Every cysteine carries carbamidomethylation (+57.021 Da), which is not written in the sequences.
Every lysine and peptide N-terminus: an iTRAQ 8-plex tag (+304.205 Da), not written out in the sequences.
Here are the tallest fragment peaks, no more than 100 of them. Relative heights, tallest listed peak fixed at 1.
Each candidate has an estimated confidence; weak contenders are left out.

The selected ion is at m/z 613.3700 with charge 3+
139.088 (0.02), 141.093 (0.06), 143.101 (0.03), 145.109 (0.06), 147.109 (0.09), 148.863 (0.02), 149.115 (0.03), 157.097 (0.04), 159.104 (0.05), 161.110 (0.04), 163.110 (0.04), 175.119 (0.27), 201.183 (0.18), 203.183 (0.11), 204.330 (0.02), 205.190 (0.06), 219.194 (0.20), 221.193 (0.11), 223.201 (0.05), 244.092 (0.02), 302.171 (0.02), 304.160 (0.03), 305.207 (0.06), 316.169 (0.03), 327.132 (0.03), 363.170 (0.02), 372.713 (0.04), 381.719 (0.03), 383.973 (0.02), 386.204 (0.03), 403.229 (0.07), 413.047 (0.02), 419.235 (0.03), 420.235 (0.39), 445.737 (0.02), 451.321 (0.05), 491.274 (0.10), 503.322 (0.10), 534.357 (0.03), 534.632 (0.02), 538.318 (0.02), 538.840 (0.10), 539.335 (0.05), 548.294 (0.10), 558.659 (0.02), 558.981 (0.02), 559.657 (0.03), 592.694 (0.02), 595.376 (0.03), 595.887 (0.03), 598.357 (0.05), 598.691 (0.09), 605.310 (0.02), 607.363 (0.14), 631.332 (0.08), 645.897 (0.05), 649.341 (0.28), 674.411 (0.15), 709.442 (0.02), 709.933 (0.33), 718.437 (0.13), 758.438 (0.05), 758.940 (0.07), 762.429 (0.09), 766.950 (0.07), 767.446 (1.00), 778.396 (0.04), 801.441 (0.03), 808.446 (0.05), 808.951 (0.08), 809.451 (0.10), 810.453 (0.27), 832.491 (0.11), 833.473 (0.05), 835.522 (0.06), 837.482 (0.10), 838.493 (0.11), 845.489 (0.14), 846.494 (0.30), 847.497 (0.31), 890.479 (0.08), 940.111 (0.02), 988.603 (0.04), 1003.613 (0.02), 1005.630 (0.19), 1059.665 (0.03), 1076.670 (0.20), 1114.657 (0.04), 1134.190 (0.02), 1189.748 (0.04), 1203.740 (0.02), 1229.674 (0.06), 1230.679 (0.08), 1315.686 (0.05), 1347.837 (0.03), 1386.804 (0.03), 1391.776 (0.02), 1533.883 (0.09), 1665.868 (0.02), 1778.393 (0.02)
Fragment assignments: y1+ +R at 175.119, y2+ +E at 304.160, y3+ +V at 403.229, y4+ +K at 835.522, y6+ +GL at 1005.630, y6++ at 503.322, y7+ +A at 1076.670, y7++ at 538.840, y8+ +I at 1189.748, y8++ at 595.376, y9++ +T at 645.897, y10+ +G at 1347.837, y10++ at 674.411, y11++ +A at 709.933, b1+ +D at 420.235, b2+ +A at 491.274, b3+ +G at 548.294, b4+ +T at 649.341, b5+ +I at 762.429, b6+ +A at 833.473, b7+ +G at 890.479, b9++ +LK at 718.437, b11++ +VE at 832.491, y3-NH3+ at 386.204, y6-NH3+ at 988.603, b4-H2O+ at 631.332, b9-H2O++ at 709.442, precursor-H2O+++ at 607.363
ID: DAGTIAGLKVER
Conf.: 99%
PTMs: only the fixed ones; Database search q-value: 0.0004; Protein: BiP (Q41074); Protein positions: 188-199

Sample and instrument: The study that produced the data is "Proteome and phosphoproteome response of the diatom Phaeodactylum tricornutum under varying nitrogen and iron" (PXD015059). The sample comes from Phaeodactylum tricornutum. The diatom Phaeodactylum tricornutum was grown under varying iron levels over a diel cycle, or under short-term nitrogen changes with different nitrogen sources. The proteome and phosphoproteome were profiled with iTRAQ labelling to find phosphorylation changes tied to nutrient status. enzyme=trypsin. The data come from LTQ Orbitrap Velos.